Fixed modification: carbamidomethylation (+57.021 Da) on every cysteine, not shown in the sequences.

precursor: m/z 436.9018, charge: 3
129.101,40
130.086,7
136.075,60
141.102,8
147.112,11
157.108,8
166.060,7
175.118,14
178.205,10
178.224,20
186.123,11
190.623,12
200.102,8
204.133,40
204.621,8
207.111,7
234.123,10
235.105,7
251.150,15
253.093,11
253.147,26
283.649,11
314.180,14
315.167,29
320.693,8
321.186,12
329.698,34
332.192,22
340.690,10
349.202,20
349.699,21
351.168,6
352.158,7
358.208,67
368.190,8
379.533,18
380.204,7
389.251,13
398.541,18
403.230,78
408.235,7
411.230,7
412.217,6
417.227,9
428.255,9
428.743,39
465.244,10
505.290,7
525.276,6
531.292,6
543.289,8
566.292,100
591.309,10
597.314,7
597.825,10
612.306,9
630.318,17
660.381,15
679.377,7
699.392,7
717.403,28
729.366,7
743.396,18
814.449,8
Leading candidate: K(gg)GKDSLYAQGK - leaning / KGK(gg)DSLYAQGK - doubtful
These differ only in where the modification sits.
Observed mass: 1307.684 Da
Peak assignments (top candidate):
129.101,40 <y1-H2O>
130.086,7 <y1-NH3>
136.075,60 <immonium Y>
141.102,8 <?>
147.112,11 <y1>
157.108,8 <?>
166.060,7 <?>
175.118,14 <?>
178.205,10 <?>
178.224,20 <?>
186.123,11 <y2-H2O>
190.623,12 <?>
200.102,8 <?>
204.133,40 <y2>
204.621,8 <?>
207.111,7 <?>
234.123,10 <?>
235.105,7 <?>
251.150,15 <?>
253.093,11 <?>
253.147,26 <?>
283.649,11 <y5++>
314.180,14 <y3-H2O>
315.167,29 <y3-NH3>
320.693,8 <?>
321.186,12 <?>
329.698,34 <?>
332.192,22 <y3>
340.690,10 <?>
349.202,20 <?>
349.699,21 <?>
351.168,6 <?>
352.158,7 <?>
358.208,67 <?>
368.190,8 <?>
379.533,18 <?>
380.204,7 <?>
389.251,13 <?>
398.541,18 <?>
403.230,78 <y4>
408.235,7 <?>
411.230,7 <b3-NH3>
412.217,6 <?>
417.227,9 <?>
428.255,9 <b3>
428.743,39 <?>
465.244,10 <?>
505.290,7 <?>
525.276,6 <b4-H2O>
531.292,6 <?>
543.289,8 <b4>
566.292,100 <y5>
591.309,10 <?>
597.314,7 <?>
597.825,10 <?>
612.306,9 <b5-H2O>
630.318,17 <b5>
660.381,15 <?>
679.377,7 <y6>
699.392,7 <?>
717.403,28 <?>
729.366,7 <?>
743.396,18 <b6>
814.449,8 <?>

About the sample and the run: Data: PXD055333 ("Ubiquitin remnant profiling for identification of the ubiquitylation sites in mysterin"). Sample origin: Homo sapiens. The proteins underwent trypsin digestion. Run on Orbitrap Fusion Lumos, fragmented with HCD.